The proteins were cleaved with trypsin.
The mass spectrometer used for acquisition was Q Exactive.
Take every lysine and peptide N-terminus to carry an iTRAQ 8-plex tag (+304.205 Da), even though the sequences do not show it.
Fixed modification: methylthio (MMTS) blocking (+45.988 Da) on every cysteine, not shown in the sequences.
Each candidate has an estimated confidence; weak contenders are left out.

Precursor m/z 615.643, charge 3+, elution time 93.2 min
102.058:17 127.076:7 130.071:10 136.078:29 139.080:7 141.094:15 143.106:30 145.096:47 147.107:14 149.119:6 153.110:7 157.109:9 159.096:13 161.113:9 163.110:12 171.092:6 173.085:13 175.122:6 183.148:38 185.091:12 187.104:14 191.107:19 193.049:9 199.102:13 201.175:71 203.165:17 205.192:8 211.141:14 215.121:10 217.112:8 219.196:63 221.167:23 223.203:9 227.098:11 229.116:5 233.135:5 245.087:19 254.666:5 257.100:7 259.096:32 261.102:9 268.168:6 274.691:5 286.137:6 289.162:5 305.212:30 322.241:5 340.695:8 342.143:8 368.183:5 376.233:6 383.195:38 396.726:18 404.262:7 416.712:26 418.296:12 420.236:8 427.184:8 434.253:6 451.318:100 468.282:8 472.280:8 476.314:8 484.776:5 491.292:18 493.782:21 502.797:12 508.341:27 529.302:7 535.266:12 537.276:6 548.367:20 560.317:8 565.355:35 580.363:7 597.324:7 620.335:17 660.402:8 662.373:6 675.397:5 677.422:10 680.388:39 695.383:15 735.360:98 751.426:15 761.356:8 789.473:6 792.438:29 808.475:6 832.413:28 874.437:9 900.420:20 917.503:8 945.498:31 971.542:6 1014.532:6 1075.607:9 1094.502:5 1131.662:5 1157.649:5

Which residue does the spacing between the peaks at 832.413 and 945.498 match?
Gap of 113.085 observed, consistent with residue mass 113.084 for leucine or isoleucine (L/I).

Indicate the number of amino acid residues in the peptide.
11 residues in total.

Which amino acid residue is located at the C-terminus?
The residue is lysine (K).

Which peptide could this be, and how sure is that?
WEDPICAN[Deamidated]GGK
Assignment confidence: confident

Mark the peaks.
whole tag at 305.212, y4++ at 340.695, y1 at 451.318, b1 at 491.292, y2 at 508.341, y3 at 565.355, b2 at 620.335, y4-H2O at 662.373, y4 at 680.388, b3 at 735.360, y5 at 751.426, b4 at 832.413, y6 at 900.420, a5 at 917.503, b5 at 945.498, b6 at 1094.502

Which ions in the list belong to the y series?
y1, y2, y3, y4, y5 and y6.

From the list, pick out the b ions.
b1, b2, b3, b4, b5 and b6.

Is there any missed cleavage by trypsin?
None were missed.